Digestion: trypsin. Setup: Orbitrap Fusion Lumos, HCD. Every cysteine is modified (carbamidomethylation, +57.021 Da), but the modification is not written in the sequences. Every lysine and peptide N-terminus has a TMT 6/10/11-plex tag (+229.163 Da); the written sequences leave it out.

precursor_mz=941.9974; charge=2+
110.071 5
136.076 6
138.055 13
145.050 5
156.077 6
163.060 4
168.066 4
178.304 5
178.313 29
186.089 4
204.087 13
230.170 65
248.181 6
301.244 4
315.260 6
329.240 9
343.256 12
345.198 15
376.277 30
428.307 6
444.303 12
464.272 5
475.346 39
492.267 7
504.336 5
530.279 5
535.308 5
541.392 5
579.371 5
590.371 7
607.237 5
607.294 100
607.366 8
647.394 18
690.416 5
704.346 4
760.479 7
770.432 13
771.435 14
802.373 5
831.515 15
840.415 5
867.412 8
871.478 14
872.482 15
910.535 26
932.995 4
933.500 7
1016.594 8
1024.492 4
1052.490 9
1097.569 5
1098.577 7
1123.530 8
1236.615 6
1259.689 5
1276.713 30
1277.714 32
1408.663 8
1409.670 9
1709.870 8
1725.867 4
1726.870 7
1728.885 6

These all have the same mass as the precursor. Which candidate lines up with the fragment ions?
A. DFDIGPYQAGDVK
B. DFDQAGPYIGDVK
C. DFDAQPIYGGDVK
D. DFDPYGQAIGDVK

Candidate D.

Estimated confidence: 0.90
Peak annotations: 376.277 -> y_1 +K, 475.346 -> y_2 +V, 590.371 -> y_3 +D, 647.394 -> y_4 +G, 760.479 -> y_5 +I, 831.515 -> y_6 +A, 1016.594 -> y_8 +GQ, 1276.713 -> y_10 +PY, 345.198 -> b_1 +D, 492.267 -> b_2 +F, 607.294 -> b_3 +D, 704.346 -> b_4 +P, 867.412 -> b_5 +Y, 1052.490 -> b_7 +GQ, 1123.530 -> b_8 +A, 1236.615 -> b_9 +I, 1408.663 -> b_11 +GD, 1259.689 -> y_10-NH3, 464.272 -> a_2, 1024.492 -> a_7, 932.995 -> p-H2O++, 186.089 -> internal GQ, 136.076 -> Y immonium, 230.170 -> whole tag, 933.500 -> p-H2O++ M+1, 1277.714 -> y_10 M+1, 1409.670 -> b_11 M+1